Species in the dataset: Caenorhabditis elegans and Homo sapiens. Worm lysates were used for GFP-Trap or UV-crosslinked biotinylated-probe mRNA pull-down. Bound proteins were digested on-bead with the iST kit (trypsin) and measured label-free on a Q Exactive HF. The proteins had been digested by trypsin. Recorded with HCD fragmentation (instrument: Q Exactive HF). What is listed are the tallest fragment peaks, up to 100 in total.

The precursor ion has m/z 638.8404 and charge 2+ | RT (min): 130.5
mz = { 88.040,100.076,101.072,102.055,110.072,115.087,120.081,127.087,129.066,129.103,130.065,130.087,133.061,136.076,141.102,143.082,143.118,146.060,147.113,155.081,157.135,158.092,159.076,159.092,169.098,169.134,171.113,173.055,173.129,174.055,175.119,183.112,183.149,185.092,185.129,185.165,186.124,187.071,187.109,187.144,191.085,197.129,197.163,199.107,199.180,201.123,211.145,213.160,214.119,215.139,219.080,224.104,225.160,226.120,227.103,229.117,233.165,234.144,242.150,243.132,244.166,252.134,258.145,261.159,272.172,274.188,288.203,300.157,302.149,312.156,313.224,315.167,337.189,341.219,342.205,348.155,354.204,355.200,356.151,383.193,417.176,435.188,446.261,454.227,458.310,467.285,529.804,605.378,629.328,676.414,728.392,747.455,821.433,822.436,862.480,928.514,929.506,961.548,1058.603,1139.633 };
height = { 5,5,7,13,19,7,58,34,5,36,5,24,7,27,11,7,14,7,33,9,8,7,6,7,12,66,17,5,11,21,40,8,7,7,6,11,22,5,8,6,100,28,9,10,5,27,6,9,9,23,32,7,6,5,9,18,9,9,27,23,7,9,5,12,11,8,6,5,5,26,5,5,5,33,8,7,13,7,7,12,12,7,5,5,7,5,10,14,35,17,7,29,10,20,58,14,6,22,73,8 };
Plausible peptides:
  M(+15.99)APVDAAFAVLR | 99%
Modifications: oxidation on M1; Precursor mass error: +1.3 ppm; Explained intensity: 35%; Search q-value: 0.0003; Protein match: DNA replication licensing factor MCM7 (mcm-7, O16297); Position in protein: 665-676; Organism: Caenorhabditis elegans; Measured neutral mass: 1275.666 Da; Residues the ladder does not order: M1-A2, A9-V10
Explained peaks:
imm(D) 88.040
imm(F) 120.081
b_2-CH4SO 155.081
y_1-NH3 158.092
y_1 175.119
a_2 191.085
b_2 219.080
b_3-CH4SO 252.134
y_2 288.203
PVD internal 312.156
APVD internal 383.193
PVDAA internal 454.227
y_4 458.310
y_10²⁺ 529.804
y_5 605.378
y_6 676.414
y_7 747.455
y_8 862.480
y_9 961.548
y_10 1058.603